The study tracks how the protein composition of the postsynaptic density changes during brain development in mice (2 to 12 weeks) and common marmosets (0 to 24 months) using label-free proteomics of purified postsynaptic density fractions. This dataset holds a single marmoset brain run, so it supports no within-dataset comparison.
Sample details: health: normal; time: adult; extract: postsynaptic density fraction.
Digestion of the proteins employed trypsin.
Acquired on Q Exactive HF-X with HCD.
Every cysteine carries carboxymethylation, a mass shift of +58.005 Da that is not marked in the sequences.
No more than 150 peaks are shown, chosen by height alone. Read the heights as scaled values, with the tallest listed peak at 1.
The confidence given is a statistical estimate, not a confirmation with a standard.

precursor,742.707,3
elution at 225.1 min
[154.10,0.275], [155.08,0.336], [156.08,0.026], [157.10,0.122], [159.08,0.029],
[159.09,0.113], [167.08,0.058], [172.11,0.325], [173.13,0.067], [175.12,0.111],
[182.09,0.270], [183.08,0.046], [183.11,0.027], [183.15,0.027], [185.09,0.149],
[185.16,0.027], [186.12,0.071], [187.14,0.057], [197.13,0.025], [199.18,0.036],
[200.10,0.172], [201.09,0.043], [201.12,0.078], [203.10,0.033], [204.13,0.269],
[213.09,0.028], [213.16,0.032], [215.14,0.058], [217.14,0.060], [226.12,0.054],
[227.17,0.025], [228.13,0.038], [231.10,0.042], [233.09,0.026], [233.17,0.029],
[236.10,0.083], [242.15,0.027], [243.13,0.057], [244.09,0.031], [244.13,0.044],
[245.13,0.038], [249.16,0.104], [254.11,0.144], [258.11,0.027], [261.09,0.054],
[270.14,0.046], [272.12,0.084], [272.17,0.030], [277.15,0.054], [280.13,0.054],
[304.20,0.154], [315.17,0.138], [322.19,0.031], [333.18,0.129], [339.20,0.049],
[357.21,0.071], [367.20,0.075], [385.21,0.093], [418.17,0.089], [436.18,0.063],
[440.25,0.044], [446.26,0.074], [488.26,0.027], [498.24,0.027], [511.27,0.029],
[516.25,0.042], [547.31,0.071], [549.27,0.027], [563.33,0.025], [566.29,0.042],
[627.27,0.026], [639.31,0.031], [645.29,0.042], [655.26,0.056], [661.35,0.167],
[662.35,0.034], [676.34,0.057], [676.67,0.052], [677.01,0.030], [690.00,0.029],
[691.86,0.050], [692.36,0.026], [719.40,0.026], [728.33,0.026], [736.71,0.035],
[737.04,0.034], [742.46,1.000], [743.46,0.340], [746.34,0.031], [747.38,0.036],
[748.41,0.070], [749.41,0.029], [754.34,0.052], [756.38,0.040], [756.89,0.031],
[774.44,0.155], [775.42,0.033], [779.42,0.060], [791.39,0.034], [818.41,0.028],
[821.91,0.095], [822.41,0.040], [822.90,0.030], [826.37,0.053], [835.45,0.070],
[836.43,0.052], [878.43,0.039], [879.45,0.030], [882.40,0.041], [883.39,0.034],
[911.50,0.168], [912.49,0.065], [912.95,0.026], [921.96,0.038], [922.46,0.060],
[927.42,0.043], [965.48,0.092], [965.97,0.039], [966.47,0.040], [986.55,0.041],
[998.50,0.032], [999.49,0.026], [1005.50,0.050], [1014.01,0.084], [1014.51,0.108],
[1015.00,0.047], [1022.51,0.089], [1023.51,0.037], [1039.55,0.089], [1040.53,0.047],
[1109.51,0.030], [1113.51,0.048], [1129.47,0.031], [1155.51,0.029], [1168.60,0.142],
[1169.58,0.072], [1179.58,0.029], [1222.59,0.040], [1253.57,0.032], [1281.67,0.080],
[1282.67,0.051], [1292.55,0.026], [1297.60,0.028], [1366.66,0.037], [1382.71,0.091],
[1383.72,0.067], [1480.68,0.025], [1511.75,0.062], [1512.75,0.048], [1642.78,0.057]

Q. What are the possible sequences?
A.
- QAPSSLMETLEQHLNTLEGK [0.99]

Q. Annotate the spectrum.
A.
157.10	internal-PS-CO
167.08	internal-PS-H2O
172.11	a2
173.13	internal-SL-CO
182.09	b2-H2O
183.08	b2-NH3
183.11	internal-SL-H2O
185.09	internal-PS
186.12	y2-H2O
187.14	internal-TL-CO
197.13	internal-TL-H2O
200.10	b2
201.12	internal-SL
203.10	internal-ET-CO
204.13	y2
213.09	internal-ET-H2O
215.14	internal-TL
217.14	internal-LM-CO
228.13	internal-LN
231.10	internal-ET
233.09	internal-ME-CO
243.13	internal-LE
245.13	internal-LM
254.11	internal-PSS-H2O
258.11	internal-EQ
261.09	internal-ME
272.12	internal-PSS
280.13	b3-NH3
315.17	y3-H2O
333.18	y3
385.21	internal-PSSL
446.26	y4
511.27	y9-H2O++
516.25	internal-PSSLM
547.31	y5
566.29	b6-H2O
645.29	internal-PSSLME
661.35	y6
662.35	y6 isotope
676.34	y18+++
676.67	y18+++ isotope
677.01	y18+++ 2nd isotope
691.86	y12++
692.36	y12++ isotope
736.71	prec-H2O+++
737.04	prec-H2O+++ isotope
747.38	y13-H2O++
756.38	y13++
756.89	y13++ isotope
774.44	y7
821.91	y14++
826.37	b8-H2O
878.43	y15++
882.40	b16-NH3++
911.50	y8
912.95	y16-H2O++
921.96	y16++
922.46	y16++ isotope
927.42	b9-H2O
965.48	y17++
1005.50	y18-NH3++
1014.01	y18++
1014.51	y18++ isotope
1022.51	y9-NH3
1039.55	y9
1040.53	y19-H2O++
1168.60	y10
1281.67	y11
1282.67	y11 isotope
1297.60	b12-H2O
1382.71	y12
1511.75	y13
1512.75	y13 isotope
1642.78	y14